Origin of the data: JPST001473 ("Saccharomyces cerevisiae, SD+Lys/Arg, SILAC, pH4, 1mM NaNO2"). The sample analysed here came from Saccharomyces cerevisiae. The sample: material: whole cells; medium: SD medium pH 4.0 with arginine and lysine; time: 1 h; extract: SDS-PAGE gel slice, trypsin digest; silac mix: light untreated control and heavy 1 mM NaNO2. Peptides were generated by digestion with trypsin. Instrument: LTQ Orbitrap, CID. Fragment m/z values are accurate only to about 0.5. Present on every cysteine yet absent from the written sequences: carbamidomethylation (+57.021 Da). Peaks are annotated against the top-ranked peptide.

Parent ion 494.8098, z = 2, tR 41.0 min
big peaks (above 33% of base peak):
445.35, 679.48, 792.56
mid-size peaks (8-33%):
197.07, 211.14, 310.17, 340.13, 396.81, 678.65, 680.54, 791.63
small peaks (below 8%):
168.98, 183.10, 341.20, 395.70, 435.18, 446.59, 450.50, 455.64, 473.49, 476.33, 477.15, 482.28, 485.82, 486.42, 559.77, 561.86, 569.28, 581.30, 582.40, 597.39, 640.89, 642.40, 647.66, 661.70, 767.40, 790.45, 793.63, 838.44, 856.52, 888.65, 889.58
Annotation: 197.07 b2, 310.17 b3, 340.13 y6(2+), 396.81 y7(2+), 445.35 y8(2+), 582.40 y5, 679.48 y6, 680.54 y6 isotope, 792.56 y7, 793.63 y7 isotope, 838.44 b8, 889.58 y8
Call: VPLPFNVAK[Label:2H(4)] [confident, 99%]
Calculated mass: 987.6055 Da; Intensity explained: 77%; Protein: Sulfite reductase [NADPH] flavoprotein component (MET10, P39692); Residues: 282-290; Measured neutral mass: 987.605 Da; Order not shown by the fragments: F5-A8